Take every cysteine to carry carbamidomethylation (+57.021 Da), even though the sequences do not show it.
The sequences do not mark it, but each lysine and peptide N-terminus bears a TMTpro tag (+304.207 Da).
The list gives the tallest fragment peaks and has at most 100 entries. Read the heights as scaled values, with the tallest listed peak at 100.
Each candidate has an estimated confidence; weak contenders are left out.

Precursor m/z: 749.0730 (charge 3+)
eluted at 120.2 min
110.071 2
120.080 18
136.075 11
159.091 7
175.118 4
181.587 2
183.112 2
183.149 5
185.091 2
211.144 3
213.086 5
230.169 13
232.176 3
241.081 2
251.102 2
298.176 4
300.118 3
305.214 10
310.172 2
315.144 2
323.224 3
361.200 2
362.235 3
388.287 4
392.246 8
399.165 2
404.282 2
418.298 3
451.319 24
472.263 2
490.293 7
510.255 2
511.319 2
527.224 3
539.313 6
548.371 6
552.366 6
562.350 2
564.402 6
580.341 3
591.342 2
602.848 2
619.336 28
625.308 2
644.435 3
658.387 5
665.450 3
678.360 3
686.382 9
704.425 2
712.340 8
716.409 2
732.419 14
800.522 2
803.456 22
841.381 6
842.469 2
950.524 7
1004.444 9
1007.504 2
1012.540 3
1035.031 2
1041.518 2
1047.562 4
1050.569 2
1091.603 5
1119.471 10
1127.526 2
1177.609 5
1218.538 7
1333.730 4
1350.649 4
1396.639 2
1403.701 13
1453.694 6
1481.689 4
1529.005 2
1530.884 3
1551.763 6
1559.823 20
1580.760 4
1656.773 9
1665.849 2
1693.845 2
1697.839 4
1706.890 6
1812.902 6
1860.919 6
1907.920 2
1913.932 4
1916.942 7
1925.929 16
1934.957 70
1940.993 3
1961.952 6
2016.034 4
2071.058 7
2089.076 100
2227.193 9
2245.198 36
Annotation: nothing assigned
Putative IDs: no confident match

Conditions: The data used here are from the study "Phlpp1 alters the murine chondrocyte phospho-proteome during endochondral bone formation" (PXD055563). Sample organism: Mus musculus. Experimental condition: material: chondrocytes; extract: total protein (unenriched); fraction: 03. The digesting enzyme was trypsin. MS/MS acquired on Orbitrap Fusion Lumos.